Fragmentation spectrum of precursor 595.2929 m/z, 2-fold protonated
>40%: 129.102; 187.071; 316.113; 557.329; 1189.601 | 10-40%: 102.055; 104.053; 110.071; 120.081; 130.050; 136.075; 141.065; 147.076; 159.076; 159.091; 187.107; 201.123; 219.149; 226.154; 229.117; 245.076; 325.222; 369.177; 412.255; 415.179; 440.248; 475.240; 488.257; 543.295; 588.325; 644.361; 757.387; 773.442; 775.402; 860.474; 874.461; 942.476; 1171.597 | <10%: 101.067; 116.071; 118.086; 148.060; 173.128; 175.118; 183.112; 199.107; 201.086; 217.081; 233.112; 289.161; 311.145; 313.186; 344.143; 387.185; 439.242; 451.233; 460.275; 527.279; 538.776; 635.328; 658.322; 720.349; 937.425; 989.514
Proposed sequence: ADEVMSPKVDV - 0.99
Elemental formula: C50H84N12O19S
Error: +1.4 ppm
Explained intensity: 37%
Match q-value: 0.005
From protein: Villin-1 (Vil1, Q62468)
Stretches of unproven order: A1-D2, K8-V9
Annotation: b2 = 187.071, b3 = 316.113, y5 = 557.329, y7 = 775.402, y6 = 644.361, imm. E = 102.055, a2 = 159.076, y8 = 874.461, int. SPKV = 412.255, b4 = 415.179, y7-H2O = 757.387, int. PKVD = 440.248, imm. M = 104.053, int. PKV = 325.222, int. SPK = 313.186, y4 = 460.275, y2 = 233.112, a4 = 387.185, y1 = 118.086, int. DEV = 344.143

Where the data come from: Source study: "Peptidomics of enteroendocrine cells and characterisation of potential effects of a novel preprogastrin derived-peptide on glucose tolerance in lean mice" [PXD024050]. Species sampled: Mus musculus. A protease was not used on the sample before the peptides were measured. The measurements were made on Q Exactive.